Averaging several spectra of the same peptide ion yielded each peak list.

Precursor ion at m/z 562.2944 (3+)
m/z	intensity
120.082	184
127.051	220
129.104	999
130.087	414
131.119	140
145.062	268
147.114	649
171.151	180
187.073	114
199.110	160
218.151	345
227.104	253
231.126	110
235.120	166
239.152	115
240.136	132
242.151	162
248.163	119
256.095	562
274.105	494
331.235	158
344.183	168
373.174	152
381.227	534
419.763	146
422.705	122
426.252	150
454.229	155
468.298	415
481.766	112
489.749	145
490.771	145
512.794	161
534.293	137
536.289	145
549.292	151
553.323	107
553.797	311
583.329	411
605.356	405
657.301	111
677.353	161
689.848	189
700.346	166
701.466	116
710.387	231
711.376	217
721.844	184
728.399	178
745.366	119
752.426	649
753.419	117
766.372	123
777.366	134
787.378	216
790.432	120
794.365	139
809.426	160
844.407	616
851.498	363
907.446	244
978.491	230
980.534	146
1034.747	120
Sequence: QKTIAGEIGSSTMPHK 90%
Modified residues: none; Formula: C71H121N21O24S; Monoisotopic mass: 1683.8614 Da; Matched intensity: 33%; Source protein: Adenylosuccinate lyase (purB, P0AB89); Location: 286-301; Taxon: Escherichia coli; Residues the ladder does not order: Q1-E7, S11-M13, P14-H15
Matched peaks: b(2)-H2O 2+ = 120.082 | y(1)-H2O = 129.104 | y(1)-NH3 = 130.087 | y(1) = 147.114 | b(2)-H2O = 239.152 | b(2)-NH3 = 240.136 | internal IAG = 242.151 | y(3) = 381.227 | y(8) 2+ = 422.705 | y(6) = 700.346 | b(7)-H2O = 710.387 | b(7)-NH3 = 711.376 | b(7) = 728.399 | y(7) = 787.378 | y(8) = 844.407

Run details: The sample was obtained from Escherichia coli. Which fragmentation method? HCD.